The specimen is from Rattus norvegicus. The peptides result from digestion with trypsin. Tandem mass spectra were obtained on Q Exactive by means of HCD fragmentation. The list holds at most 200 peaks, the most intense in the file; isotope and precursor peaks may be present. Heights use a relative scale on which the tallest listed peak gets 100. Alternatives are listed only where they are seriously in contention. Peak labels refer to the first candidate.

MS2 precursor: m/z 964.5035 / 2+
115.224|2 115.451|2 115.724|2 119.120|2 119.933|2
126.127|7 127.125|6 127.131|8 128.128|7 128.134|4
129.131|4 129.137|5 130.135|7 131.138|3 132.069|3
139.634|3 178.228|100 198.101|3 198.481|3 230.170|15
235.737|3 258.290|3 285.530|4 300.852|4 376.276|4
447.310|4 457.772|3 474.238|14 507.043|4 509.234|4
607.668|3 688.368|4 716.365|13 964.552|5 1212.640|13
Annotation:
  376.276 y1 +K(tmt)
  447.310 y2 +A
  1212.640 y9
  474.238 b2 +(tmt)-ED
  716.365 b4 +LE
  688.368 a4
  509.234 int(PPAQD)
  230.170 cleaved tag
  126.127 tag reporter
  127.125 tag reporter
  127.131 tag reporter
  128.128 tag reporter
  128.134 tag reporter
  129.131 tag reporter
  129.137 tag reporter
  130.135 tag reporter
  131.138 tag reporter
Matches:
  (tmt)-EDLEPPAQDQEAK(tmt) [good]
Explained intensity: 45% | Backbone bonds with an ion: 4 of 12 | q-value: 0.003 | Neutral mass: 1926.992 Da | Residues the ladder does not order: E1-D2, L3-E4, P5-E11